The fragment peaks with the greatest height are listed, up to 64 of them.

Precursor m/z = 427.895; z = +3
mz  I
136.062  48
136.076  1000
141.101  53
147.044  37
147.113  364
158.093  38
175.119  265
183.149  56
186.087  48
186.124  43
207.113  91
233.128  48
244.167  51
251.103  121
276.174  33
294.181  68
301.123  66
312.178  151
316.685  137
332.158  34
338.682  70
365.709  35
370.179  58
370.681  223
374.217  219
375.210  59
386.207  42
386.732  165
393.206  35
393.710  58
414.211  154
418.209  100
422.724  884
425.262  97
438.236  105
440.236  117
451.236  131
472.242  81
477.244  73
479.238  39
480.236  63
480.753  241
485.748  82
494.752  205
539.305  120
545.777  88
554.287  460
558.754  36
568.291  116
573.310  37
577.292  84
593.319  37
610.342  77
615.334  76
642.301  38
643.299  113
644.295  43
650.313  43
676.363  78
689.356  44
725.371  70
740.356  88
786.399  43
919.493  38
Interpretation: RFTARPN[Deamidated]GSFK, probability 95%
PTMs: deamidation on N7
Theoretical neutral mass: 1280.6626 Da
Cleavages seen: 5 of 10
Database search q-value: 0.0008
Observed mass: 1280.663 Da
Order not shown by the fragments: R1-R5, P6-N7
Fragment annotation:
ion	m/z
y1+	147.113
y2+	294.181
b5++	316.685
b7-NH3++	414.211
b7++	422.724
y4+	438.236
b8++	451.236
y9-H2O++	480.753
b9-H2O++	485.748
b9++	494.752
y10-H2O++	554.287
b10++	568.291
b5-NH3+	615.334
y6+	650.313

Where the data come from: The sample was taken from Cupriavidus metallidurans CH34. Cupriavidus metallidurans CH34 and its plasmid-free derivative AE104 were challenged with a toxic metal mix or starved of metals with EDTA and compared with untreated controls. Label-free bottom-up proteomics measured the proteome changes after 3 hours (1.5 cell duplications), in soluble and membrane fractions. Experimental condition: medium: Tris-buffered mineral salt medium with sodium gluconate. The digesting enzyme was trypsin. Instrument used: Orbitrap Exploris 480. Fragmentation used: HCD.